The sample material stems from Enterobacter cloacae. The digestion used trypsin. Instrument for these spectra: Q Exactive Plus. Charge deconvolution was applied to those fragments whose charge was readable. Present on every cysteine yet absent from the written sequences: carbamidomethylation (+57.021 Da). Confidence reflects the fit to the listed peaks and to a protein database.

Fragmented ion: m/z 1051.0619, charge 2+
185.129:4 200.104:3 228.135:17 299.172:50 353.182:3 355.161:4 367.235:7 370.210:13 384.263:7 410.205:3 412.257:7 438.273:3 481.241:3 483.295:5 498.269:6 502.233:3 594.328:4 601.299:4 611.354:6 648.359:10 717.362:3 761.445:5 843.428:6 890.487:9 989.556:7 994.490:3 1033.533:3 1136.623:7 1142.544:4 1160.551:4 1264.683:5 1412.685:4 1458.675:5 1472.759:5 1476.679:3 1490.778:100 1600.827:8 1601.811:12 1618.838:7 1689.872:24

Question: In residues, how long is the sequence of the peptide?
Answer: Number of residues: 19.

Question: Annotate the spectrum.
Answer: 648.359 = y6, 761.445 = y7 +I, 890.487 = y8 +E, 989.556 = y9 +V, 1136.623 = y10 +F, 1264.683 = y11 +Q, 1490.778 = y13 +PE, 1618.838 = y14 +Q, 1689.872 = y15 +A, 228.135 = b2 +LN, 299.172 = b3 +A, 412.257 = b4 +I, 483.295 = b5 +A, 611.354 = b6 +Q, 1472.759 = y13-18, 1600.827 = y14-18, 1601.811 = y14-17, 594.328 = b6-17, 384.263 = a4, 185.129 = int AI, 200.104 = int AQ, 355.161 = int QPE, 370.210 = int NAIA, 502.233 = int PEQF, 601.299 = int PEQFV

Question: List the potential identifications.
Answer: LNAIAQPEQFVEISETLAK
Probability: 0.99

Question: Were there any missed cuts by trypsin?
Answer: Count: 0.

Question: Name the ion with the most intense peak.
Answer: The peak at m/z 1490.778 belongs to y13, i.e. the last 13 residues (PEQFVEISETLAK), charge 1+.